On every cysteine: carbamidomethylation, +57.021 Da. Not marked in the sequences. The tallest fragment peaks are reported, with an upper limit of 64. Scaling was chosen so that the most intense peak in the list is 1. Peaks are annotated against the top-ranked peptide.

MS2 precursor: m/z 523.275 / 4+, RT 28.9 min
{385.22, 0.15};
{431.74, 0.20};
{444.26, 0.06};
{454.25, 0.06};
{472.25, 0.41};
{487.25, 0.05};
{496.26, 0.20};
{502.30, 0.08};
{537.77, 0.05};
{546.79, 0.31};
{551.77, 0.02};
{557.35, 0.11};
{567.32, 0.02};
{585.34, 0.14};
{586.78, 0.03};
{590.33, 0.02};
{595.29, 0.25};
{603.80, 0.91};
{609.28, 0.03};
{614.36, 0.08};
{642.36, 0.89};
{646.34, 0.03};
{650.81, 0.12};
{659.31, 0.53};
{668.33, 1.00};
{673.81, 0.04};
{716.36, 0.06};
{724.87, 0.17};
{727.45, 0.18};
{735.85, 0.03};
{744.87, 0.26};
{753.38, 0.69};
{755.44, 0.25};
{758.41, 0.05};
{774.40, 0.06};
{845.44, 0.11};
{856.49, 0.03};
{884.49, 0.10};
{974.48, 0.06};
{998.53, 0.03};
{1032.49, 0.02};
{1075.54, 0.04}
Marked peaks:
m/z 385.22: b3
m/z 431.74: y7++
m/z 444.26: a4
m/z 454.25: b4-H2O
m/z 472.25: b4
m/z 487.25: y8-H2O++
m/z 496.26: y8++
m/z 537.77: y9-H2O++
m/z 546.79: y9++
m/z 557.35: a5
m/z 567.32: b5-H2O
m/z 585.34: b5
m/z 595.29: y10-NH3++
m/z 603.80: y10++
m/z 614.36: a6
m/z 642.36: b6
m/z 668.33: y11++
m/z 716.36: y12-NH3++
m/z 724.87: y12++
m/z 727.45: a7
m/z 744.87: y13-NH3++
m/z 753.38: y13++
m/z 755.44: b7
m/z 774.40: y6-NH3
m/z 845.44: y7-NH3
m/z 856.49: a8
m/z 884.49: b8
m/z 974.48: y8-NH3
m/z 998.53: b9
m/z 1075.54: y9-NH3
Shortlist:
- RLDSIGLENTEANRQAFR (secure)
Modified residues: none
Chemical formula: C87H144N30O30
Intensity explained: 87%
Bonds covered: 9 of 17
Residues the ladder does not order: R1-D3, A12-R18

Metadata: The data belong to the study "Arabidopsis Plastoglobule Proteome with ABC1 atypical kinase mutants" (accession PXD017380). organism=Arabidopsis thaliana. Experimental condition: strain: Col-0; time: 2.5 weeks growth; medium: soil, 16 hour photoperiod. Enzymatic digestion was performed using trypsin. The mass spectrometer used for acquisition was Q Exactive.